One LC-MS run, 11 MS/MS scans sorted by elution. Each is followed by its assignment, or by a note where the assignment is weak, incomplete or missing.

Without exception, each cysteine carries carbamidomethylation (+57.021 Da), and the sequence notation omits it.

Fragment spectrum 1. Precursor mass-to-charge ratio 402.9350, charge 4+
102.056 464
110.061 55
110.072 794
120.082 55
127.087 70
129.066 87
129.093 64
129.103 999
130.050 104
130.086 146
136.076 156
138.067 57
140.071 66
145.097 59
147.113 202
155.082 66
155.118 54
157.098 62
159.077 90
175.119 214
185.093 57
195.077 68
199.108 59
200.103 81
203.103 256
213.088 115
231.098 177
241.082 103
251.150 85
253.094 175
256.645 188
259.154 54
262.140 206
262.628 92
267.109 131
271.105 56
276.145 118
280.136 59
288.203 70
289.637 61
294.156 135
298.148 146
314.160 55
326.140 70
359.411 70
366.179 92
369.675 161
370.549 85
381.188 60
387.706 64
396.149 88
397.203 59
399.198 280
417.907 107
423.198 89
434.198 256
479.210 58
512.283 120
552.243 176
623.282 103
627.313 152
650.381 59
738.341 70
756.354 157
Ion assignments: 147.11 -> y1 +K, 262.14 -> y2 +D, 399.20 -> y3 +H, 200.10 -> y3^2+, 512.28 -> y4 +I, 256.65 -> y4^2+, 627.31 -> y5 +D, 314.16 -> y5^2+, 756.35 -> y6 +E, 157.10 -> b2 +GV, 294.16 -> b3 +H, 423.20 -> b4 +E, 552.24 -> b5 +E, 623.28 -> b6 +A, 130.09 -> y1-NH3, 381.19 -> y3-H2O, 738.34 -> y6-H2O, 369.68 -> y6-H2O^2+, 434.20 -> y7-H2O^2+, 276.15 -> b3-H2O, 129.10 -> a2, 203.10 -> TE-CO internal, 213.09 -> TE-H2O internal, 231.10 -> TE internal, 251.15 -> IH internal, 253.09 -> HD internal, 267.11 -> HE internal, 366.18 -> VHE internal, 396.15 -> HEE internal, 102.06 -> immonium E, 110.07 -> immonium H
Assignment: GVHEEATEEDIHDK
ID confidence: secure, 99%
Other possibilities: none
Precursor mass error: +2.8 ppm | Intensity explained: 70% | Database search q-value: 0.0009 | Measured neutral mass: 1607.711 Da

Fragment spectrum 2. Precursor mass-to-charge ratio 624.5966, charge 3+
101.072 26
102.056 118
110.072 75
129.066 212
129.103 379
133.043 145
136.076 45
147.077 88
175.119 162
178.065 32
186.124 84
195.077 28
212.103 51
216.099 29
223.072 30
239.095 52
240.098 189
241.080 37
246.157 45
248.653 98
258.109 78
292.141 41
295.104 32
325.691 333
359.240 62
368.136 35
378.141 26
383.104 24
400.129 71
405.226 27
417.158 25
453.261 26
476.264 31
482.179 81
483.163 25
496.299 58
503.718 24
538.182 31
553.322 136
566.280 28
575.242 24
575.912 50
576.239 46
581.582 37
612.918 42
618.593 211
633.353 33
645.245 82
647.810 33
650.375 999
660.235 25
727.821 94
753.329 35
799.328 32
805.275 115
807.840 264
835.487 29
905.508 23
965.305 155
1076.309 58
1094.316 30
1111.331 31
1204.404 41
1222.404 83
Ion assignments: -
Assignment: no peptide assigned
Measured neutral mass: 1870.768 Da

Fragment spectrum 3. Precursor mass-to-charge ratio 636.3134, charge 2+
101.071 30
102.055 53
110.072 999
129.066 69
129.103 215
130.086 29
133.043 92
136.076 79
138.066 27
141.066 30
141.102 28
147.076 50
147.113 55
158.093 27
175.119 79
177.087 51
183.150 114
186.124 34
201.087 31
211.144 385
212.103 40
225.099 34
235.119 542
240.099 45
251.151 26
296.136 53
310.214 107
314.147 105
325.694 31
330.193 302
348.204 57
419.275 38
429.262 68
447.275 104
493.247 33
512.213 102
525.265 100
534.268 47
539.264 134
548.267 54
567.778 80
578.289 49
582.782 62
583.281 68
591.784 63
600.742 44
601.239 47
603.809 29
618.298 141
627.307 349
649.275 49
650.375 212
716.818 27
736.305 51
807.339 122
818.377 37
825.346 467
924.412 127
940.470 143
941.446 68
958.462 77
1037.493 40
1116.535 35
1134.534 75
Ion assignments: 177.09 -> y2 +SA, 314.15 -> y3 +H, 825.35 -> y8, 924.41 -> y9 +V, 1037.49 -> y10 +L, 1134.53 -> y11 +P, 567.78 -> y11^2+, 235.12 -> b2 +HP, 348.20 -> b3 +L, 447.28 -> b4 +V, 958.46 -> b9, 548.27 -> b10^2+ +H, 591.78 -> b11^2+ +S, 296.14 -> y3-H2O, 807.34 -> y8-H2O, 1116.54 -> y11-H2O, 330.19 -> b3-H2O, 429.26 -> b4-H2O, 940.47 -> b9-H2O, 941.45 -> b9-NH3, 539.26 -> b10-H2O^2+, 582.78 -> b11-H2O^2+, 583.28 -> b11-NH3^2+, 419.28 -> a4, 627.31 -> parent-H2O^2+, 183.15 -> PL-CO internal, 211.14 -> PL internal, 212.10 -> PN internal, 225.10 -> HS internal, 101.07 -> immonium Q, 110.07 -> immonium H
Assignment: HPLVPNQGDHSA
ID confidence: secure, 99%
Other possibilities: none
Precursor mass error: +5.3 ppm | Intensity explained: 70% | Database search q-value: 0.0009 | Measured neutral mass: 1270.612 Da

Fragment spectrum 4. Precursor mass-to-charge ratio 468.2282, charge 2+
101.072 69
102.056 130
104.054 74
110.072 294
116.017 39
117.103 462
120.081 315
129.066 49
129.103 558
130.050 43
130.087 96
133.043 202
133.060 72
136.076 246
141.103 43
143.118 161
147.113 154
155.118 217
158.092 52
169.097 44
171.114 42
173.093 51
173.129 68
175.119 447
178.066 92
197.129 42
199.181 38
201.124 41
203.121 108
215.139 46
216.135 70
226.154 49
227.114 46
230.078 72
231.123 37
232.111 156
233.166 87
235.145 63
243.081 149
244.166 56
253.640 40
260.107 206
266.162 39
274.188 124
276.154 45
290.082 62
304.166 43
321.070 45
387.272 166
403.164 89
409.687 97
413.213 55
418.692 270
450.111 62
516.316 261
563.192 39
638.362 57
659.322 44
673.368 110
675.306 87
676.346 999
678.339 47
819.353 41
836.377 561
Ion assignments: 175.12 -> y1 +R, 274.19 -> y2 +V, 387.27 -> y3 +L, 516.32 -> y4 +E, 676.35 -> y5 +C, 836.38 -> y6 +C, 418.69 -> y6^2+, 260.11 -> b2 +VC, 158.09 -> y1-NH3, 659.32 -> y5-NH3, 819.35 -> y6-NH3, 409.69 -> y6-H2O^2+, 232.11 -> a2, 403.16 -> CEL internal, 450.11 -> CCE internal, 563.19 -> CCEL internal, 102.06 -> immonium E, 133.04 -> immonium C(cam)
Assignment: VCCELVR
ID confidence: secure, 99%
Other possibilities: none
Precursor mass error: +5.8 ppm | Intensity explained: 46% | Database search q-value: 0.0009 | Measured neutral mass: 934.442 Da

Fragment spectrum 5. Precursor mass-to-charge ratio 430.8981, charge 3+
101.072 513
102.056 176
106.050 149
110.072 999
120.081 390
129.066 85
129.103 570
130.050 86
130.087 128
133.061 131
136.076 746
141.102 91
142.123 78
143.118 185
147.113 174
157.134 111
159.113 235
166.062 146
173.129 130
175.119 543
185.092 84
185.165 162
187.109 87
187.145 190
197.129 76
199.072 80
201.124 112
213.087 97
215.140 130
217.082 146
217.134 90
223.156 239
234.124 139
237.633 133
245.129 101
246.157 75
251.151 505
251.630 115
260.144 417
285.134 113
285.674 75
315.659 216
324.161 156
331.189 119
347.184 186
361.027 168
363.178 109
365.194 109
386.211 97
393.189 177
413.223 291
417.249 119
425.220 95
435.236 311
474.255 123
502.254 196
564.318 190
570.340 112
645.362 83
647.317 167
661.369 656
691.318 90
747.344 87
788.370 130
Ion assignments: 175.12 -> y1 +R, 417.25 -> y3 +LE, 564.32 -> y4 +F, 661.37 -> y5 +P, 331.19 -> y5^2+, 251.15 -> b2 +HI, 365.19 -> b3 +N, 502.25 -> b4 +H, 251.63 -> b4^2+, 315.66 -> b5^2+ +Q, 386.21 -> y6-H2O^2+, 347.18 -> b3-H2O, 223.16 -> a2, 474.26 -> a4, 425.22 -> parent-NH3^3+, 363.18 -> HQP internal, 101.07 -> immonium Q, 102.06 -> immonium E, 110.07 -> immonium H, 120.08 -> immonium F
Assignment: HINHQPFLER
ID confidence: secure, 99%
Other possibilities: none
Precursor mass error: +7.4 ppm | Intensity explained: 44% | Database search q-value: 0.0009 | Measured neutral mass: 1289.672 Da

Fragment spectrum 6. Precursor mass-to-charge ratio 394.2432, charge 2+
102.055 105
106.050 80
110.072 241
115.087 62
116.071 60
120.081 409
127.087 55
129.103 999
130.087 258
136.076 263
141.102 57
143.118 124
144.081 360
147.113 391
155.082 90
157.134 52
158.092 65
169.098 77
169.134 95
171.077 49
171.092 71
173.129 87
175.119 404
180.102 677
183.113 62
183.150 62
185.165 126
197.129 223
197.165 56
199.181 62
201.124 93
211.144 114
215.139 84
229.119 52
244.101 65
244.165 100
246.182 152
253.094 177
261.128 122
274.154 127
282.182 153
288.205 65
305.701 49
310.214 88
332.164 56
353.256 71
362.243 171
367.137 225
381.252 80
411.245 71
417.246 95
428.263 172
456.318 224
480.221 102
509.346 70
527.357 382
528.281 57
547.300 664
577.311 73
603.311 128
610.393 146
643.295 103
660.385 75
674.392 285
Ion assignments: 147.11 -> y1 +K, 246.18 -> y2 +V, 456.32 -> y4 +PL, 527.36 -> y5 +A, 674.39 -> y6 +M(+15.99), 261.13 -> b2 +LM(+15.99), 332.16 -> b3 +A, 129.10 -> y1-H2O, 130.09 -> y1-NH3, 610.39 -> y6-CH4SO, 197.13 -> b2-CH4SO, 362.24 -> parent-CH4SO^2+
Assignment: LM(+15.99)APLVK
ID confidence: secure, 99%
Other possibilities: none
Precursor mass error: +5.7 ppm | Intensity explained: 33% | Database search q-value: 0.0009 | Measured neutral mass: 786.472 Da

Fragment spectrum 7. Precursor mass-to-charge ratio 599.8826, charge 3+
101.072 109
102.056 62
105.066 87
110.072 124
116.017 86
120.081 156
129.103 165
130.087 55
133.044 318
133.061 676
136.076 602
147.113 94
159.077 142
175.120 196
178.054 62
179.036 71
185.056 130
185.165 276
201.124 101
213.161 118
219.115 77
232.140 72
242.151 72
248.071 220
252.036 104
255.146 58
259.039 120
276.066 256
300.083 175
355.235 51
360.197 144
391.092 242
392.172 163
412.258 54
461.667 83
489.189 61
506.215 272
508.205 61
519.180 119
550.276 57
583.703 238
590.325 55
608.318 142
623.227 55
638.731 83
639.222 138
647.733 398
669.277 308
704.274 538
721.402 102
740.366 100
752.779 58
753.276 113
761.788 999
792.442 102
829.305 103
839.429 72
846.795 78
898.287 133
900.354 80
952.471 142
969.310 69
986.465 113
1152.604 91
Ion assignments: 175.12 -> y1 +R, 232.14 -> y2 +G, 392.17 -> y3 +C, 506.22 -> y4 +N, 669.28 -> y5 +Y, 829.31 -> y6 +C, 900.35 -> y7 +A, 519.18 -> y8^2+ +D(+21.98), 583.70 -> y9^2+ +E, 647.73 -> y10^2+ +Q, 704.27 -> y11^2+ +L, 761.79 -> y12^2+ +D, 276.07 -> b2 +DC, 391.09 -> b3 +D, 898.29 -> b7, 489.19 -> y4-NH3, 638.73 -> y10-H2O^2+, 639.22 -> y10-NH3^2+, 752.78 -> y12-H2O^2+, 753.28 -> y12-NH3^2+, 248.07 -> a2, 242.15 -> LQ internal, 508.21 -> LQED(+21.98) internal, 101.07 -> immonium Q, 102.06 -> immonium E, 133.04 -> immonium C(cam), 136.08 -> immonium Y
Assignment: DCDLQEDACYNCGR plus a sodium ion in place of a proton (+21.982 Da), site not determined
ID confidence: probable, 90%
Other possibilities: none
Measured neutral mass: 1796.626 Da

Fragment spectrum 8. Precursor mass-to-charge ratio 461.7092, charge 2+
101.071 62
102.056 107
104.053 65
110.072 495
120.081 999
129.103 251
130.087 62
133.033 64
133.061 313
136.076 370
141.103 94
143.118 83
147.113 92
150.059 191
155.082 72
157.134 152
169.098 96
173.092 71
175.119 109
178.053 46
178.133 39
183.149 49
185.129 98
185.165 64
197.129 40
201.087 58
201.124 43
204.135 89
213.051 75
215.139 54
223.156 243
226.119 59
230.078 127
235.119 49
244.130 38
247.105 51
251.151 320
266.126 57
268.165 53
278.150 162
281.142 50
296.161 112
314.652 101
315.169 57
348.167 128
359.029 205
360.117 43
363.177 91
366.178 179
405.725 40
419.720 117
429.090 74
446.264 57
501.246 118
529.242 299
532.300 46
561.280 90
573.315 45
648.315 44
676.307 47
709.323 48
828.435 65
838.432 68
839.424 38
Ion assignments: 133.06 -> y1 +N, 247.11 -> y2 +N, 251.15 -> b2 +HI, 366.18 -> b3 +D, 529.24 -> b4 +Y, 676.31 -> b5 +F, 230.08 -> y2-NH3, 348.17 -> b3-H2O, 223.16 -> a2, 501.25 -> a4, 648.32 -> a5, 110.07 -> immonium H, 120.08 -> immonium F, 136.08 -> immonium Y
Assignment: HIDYFNN
ID confidence: probable, 95%
Other possibilities: none
Precursor mass error: +6.2 ppm | Intensity explained: 48% | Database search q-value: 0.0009 | Measured neutral mass: 921.404 Da

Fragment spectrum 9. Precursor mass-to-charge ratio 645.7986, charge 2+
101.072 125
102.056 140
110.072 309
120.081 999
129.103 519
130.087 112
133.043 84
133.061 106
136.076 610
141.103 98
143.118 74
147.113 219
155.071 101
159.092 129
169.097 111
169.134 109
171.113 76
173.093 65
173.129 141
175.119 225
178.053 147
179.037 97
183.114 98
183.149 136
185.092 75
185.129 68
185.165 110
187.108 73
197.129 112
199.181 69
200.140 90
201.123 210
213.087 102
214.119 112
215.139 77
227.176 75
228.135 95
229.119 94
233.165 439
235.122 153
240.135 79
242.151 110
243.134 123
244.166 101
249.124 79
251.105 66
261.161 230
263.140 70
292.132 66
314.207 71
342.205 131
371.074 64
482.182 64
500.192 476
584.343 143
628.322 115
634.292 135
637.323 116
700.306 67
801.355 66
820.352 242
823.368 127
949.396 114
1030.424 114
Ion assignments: 500.19 -> y4, 700.31 -> y6 +SL, 801.36 -> y7 +T, 1030.42 -> y9 +ND, 261.16 -> b2 +FL, 482.18 -> y4-H2O, 233.17 -> a2, 110.07 -> immonium H, 120.08 -> immonium F, 133.04 -> immonium C(cam)
Assignment: FLNDTSLPHSC
ID confidence: favoured, 70%
Other possibilities: none
Measured neutral mass: 1289.583 Da

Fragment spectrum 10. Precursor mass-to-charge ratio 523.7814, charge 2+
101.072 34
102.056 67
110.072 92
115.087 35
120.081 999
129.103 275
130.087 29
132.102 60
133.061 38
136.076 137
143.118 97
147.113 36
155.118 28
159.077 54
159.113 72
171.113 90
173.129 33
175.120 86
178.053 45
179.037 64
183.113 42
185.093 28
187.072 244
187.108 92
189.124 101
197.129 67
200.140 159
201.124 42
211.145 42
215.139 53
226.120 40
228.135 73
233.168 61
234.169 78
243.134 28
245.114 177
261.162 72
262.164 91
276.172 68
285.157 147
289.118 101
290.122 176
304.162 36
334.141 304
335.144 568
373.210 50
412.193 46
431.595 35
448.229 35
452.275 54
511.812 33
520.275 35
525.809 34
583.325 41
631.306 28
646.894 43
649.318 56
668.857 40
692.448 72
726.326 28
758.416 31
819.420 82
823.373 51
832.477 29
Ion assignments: 245.11 -> y2 +PE, 373.21 -> y3 +K, 520.28 -> y4 +F, 649.32 -> y5 +E, 171.11 -> b2 +LG, 285.16 -> b3 +N, 631.31 -> y5-H2O, 143.12 -> a2, 102.06 -> immonium E, 120.08 -> immonium F
Assignment: LGNIEFKPE
ID confidence: probable, 85%
Other possibilities: none
Precursor mass error: +3.7 ppm | Intensity explained: 29% | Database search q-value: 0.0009 | Measured neutral mass: 1045.548 Da

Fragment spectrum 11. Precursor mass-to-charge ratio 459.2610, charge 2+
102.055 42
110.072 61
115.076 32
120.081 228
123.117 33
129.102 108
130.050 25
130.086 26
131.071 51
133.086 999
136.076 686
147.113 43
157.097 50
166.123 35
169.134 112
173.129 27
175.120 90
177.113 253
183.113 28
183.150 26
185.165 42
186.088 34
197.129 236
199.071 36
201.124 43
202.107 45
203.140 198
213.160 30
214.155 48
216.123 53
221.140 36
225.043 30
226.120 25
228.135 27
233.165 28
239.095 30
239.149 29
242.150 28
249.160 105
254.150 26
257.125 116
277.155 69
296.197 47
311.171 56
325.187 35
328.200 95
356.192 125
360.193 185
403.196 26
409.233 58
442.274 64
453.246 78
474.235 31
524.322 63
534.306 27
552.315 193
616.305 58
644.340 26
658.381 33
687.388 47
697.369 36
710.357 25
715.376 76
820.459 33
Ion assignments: 203.14 -> y2 +LA, 157.10 -> b2 +VG, 228.14 -> b3 +A, 356.19 -> b5 +GA, 453.25 -> b6 +P, 552.32 -> b7 +V, 715.38 -> b8 +Y, 534.31 -> b7-H2O, 697.37 -> b8-H2O, 129.10 -> a2, 328.20 -> a5, 524.32 -> a7, 687.39 -> a8, 186.09 -> GAG internal, 226.12 -> GAP internal, 257.13 -> GAGA internal, 325.19 -> GAPV internal, 360.19 -> PVY internal, 136.08 -> immonium Y
Assignment: VGAGAPVYLA
ID confidence: secure, 99%
Other possibilities: none
Precursor mass error: +6.1 ppm | Intensity explained: 39% | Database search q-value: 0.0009 | Measured neutral mass: 916.507 Da

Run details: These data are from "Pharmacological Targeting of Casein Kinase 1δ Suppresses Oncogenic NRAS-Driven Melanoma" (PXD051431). The sample originates from Homo sapiens. The study asks how oncogenic NRAS Q61 mutants are stabilised in melanoma and identifies CK1δ and the deubiquitinase USP46 as regulators. Tandem affinity purification coupled to mass spectrometry was used to find interactors of FLAG-S-tagged NRAS Q61R and USP46, compared with an empty vector control, in melanoma cells. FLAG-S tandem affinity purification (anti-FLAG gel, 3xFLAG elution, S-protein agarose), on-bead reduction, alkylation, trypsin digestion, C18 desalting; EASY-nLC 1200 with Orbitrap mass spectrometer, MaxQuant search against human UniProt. Recorded for this sample: strain: SK-MEL-103; material: cells; treatment: bait: empty vector (FLAG-S); extract: tandem affinity purification (anti-FLAG then S-protein). Enzyme used for proteolysis: trypsin. The instrument in this experiment was Q Exactive; ions were fragmented by HCD.